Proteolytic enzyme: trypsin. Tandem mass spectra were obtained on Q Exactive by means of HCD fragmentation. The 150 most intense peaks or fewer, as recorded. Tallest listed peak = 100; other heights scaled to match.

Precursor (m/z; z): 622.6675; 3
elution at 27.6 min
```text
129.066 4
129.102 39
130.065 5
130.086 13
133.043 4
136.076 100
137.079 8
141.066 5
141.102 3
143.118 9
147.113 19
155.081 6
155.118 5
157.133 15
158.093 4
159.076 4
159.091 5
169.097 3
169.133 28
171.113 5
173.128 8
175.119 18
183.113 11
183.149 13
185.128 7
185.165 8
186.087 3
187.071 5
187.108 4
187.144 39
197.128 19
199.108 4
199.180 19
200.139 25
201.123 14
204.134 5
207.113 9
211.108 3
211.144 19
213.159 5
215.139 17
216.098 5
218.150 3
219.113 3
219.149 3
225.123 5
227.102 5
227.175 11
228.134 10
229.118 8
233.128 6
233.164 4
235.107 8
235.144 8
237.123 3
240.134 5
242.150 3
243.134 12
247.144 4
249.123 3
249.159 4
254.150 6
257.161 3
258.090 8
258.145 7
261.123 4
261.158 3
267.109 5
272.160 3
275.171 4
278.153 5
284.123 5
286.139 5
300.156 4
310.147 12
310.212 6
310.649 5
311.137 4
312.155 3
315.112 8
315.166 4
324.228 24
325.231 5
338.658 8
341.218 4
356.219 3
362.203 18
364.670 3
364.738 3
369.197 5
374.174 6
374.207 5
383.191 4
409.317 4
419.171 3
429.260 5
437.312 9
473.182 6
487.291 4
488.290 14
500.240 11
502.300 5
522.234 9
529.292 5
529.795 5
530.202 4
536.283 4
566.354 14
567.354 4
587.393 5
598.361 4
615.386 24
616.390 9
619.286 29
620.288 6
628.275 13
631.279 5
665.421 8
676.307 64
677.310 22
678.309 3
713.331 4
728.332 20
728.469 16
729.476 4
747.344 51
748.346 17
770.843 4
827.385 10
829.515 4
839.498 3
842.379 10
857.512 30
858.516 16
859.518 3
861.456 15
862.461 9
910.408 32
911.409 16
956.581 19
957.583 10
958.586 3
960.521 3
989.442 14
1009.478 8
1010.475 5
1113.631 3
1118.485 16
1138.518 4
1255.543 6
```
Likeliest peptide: KYPLLIEVYAGPC[Carbamidomethyl]SQK
Match confidence: 99%
Other contenders: none found
Elemental formula: C86H136N20O24S
Theoretical neutral mass: 1864.9757 Da
Matched intensity: 51%
Observed mass: 1864.981 Da
Peaks accounted for: 129.10 = y1-H2O | 130.09 = y1-NH3 | 133.04 = imm(C(cam)) | 136.08 = imm(Y) | 137.08 = imm(Y) isotope | 147.11 = y1 | 257.16 = y2-H2O | 258.15 = y2-NH3 | 275.17 = y2 | 310.15 = y5++ | 310.65 = y5++ isotope | 315.11 = internal-GPC[Carbamidomethyl] | 324.23 = internal-PLL | 325.23 = internal-PLL isotope | 338.66 = y6++ | 356.22 = internal-LIE | 362.20 = y3 | 364.74 = b6++ | 374.17 = y7++ | 374.21 = internal-YPL | 429.26 = b7++ | 437.31 = internal-PLLI | 473.18 = internal-PC[Carbamidomethyl]SQ | 487.29 = internal-YPLL | 502.30 = b4 | 522.23 = y4 | 566.35 = internal-PLLIE | 567.35 = internal-PLLIE isotope | 587.39 = a5 | 598.36 = b5-NH3 | 615.39 = b5 | 616.39 = b5 isotope | 619.29 = y5 | 620.29 = y5 isotope | 665.42 = internal-PLLIEV | 676.31 = y6 | 677.31 = y6 isotope | 678.31 = y6 2nd isotope | 728.47 = b6 | 729.48 = b6 isotope | 747.34 = y7 | 748.35 = y7 isotope | 829.52 = a7 | 839.50 = b7-H2O | 857.51 = b7 | 858.52 = b7 isotope | 859.52 = b7 2nd isotope | 910.41 = y8 | 911.41 = y8 isotope | 956.58 = b8 | 957.58 = b8 isotope | 958.59 = b8 2nd isotope | 1009.48 = y9 | 1010.48 = y9 isotope | 1138.52 = y10